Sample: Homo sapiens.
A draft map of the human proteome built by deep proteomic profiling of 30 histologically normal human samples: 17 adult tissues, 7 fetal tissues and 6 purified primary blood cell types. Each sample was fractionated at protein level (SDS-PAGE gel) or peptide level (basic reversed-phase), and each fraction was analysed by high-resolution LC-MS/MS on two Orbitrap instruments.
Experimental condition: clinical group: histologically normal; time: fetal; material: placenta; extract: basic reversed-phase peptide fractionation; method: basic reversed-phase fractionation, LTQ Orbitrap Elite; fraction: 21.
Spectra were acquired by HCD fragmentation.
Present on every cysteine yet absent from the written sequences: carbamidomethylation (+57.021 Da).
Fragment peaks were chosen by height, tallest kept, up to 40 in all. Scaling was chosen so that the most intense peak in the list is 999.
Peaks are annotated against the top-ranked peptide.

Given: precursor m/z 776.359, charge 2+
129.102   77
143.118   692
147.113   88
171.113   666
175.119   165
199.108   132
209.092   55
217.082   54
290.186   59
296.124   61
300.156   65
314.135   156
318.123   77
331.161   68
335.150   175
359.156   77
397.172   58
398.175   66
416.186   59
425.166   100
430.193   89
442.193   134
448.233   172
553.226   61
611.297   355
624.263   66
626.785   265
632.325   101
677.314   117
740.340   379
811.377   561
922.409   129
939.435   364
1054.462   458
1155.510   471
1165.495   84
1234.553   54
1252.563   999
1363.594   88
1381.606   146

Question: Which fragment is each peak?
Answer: y_1 +R (175.119) | y_2 +C (335.150) | y_3 +L (448.233) | y_4 +Y (611.297) | y_5 +Q[Deamidated] (740.340) | y_6 +A (811.377) | y_7 +Q (939.435) | y_8 +D (1054.462) | y_9 +T (1155.510) | y_10 +P (1252.563) | y_10(2+) (626.785) | y_11 +E (1381.606) | b_2 +AV (171.113) | b_3 +E (300.156) | y_2-17 (318.123) | y_7-17 (922.409) | y_10-18 (1234.553) | y_11-18 (1363.594) | a_2 (143.118) | int(PT) (199.108) | int(TD) (217.082) | int(PTD-18) (296.124) | int(PTD) (314.135) | int(PTDQ) (442.193)

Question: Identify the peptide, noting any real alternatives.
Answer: AVEPTDQAQ[Deamidated]YLCR (0.99)

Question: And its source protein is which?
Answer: Basement membrane-specific heparan sulfate proteoglycan core protein (HSPG2, P98160), residues 1922 to 1934.

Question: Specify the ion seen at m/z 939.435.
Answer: The ion at m/z 939.435 is y_7, corresponding to the last 7 residues (QAQYLCR), charge 1+.